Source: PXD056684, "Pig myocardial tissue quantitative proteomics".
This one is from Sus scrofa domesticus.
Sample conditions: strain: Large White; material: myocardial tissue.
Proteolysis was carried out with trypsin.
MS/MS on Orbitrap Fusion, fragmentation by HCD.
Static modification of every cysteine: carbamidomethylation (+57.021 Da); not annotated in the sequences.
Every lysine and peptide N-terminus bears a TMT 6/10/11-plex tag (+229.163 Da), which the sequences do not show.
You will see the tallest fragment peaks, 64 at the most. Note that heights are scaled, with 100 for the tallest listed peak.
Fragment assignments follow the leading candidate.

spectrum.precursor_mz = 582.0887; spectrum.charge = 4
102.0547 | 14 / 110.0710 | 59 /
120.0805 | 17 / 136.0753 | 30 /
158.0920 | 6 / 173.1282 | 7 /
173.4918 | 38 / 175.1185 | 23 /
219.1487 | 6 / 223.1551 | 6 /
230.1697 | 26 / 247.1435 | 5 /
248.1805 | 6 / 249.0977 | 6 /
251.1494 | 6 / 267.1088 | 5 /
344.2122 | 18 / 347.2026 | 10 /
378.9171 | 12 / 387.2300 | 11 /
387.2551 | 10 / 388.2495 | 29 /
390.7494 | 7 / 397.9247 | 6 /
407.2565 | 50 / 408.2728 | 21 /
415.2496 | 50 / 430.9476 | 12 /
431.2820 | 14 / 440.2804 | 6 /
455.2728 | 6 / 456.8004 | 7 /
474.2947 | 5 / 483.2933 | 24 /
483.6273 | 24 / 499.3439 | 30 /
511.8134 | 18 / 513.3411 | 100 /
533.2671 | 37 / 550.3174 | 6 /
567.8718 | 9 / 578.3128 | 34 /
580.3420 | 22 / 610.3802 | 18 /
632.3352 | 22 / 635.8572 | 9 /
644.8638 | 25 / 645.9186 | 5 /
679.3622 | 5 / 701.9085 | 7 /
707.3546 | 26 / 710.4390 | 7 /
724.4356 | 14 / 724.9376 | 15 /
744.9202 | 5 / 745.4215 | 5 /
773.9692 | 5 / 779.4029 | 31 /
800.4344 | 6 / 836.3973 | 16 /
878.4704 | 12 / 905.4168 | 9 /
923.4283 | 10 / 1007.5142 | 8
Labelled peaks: 513.3411 -> b5++ | 110.0710 -> Imm-H | 407.2565 -> b7+++ | 533.2671 -> y5+ | 779.4029 -> y7+ | 388.2495 -> b6+++ | 230.1697 -> cleaved tag | 483.6273 -> b9+++ M+1 | 483.2933 -> b9+++ | 175.1185 -> y1+ | 632.3352 -> y6+ | 408.2728 -> b3++ | 610.3802 -> b7++ | 120.0805 -> Imm-F | 724.9376 -> b9++ M+1 | 724.4356 -> b9++ | 102.0547 -> Imm-E | 878.4704 -> y8+ | 347.2026 -> y3+ | 1007.5142 -> y9+ | 456.8004 -> b4++ | 440.2804 -> b8+++ | 251.1494 -> LH internal | 219.1487 -> VF-CO internal | 223.1551 -> LH-CO internal | 158.0920 -> y1-NH3+ | 773.9692 -> b10++ | 247.1435 -> VF internal
Call: VEKPLHGVEVFVGETAR
Estimated probability: 99%
Runners-up: none
Calculated monoisotopic mass: 2324.3258 Da
Precursor mass error: -0.1 ppm
Cleavages seen: 12 of 16
Further peaks fit a co-eluting peptide: NAYEESLEHLETFKR, charge 4, m/z 581.81; its peaks: 415.2496 -> b2+ | 578.3128 -> b3+ | 707.3546 -> b4+ | 836.3973 -> b5+ | 923.4283 -> b6+